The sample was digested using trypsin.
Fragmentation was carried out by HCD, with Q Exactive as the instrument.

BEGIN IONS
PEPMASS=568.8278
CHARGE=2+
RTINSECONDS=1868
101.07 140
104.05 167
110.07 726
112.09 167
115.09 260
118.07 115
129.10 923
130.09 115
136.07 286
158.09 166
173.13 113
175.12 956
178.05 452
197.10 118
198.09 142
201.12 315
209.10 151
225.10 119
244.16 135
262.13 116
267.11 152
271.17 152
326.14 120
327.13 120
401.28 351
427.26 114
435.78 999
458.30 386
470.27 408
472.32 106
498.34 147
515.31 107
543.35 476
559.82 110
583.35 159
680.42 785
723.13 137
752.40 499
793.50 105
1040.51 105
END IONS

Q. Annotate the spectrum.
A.
101.07  a1
110.07  Imm-H
112.09  Imm-R-17
158.09  y1-17
175.12  y1
225.10  b2-18
271.17  y2-17
326.14  b3-18
327.13  b3-17
401.28  y3
472.32  y4
543.35  y5
559.82  precursor-18(2+)
680.42  y6
793.50  y7

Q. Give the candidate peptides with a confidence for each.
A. QNTIHAALLR
Confidence: almost certain, 99%

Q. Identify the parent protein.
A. Secreted protein (SCO2837, Q9RDB4), residues 67 to 76.

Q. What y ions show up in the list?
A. y1, y3, y4, y5, y6 and y7.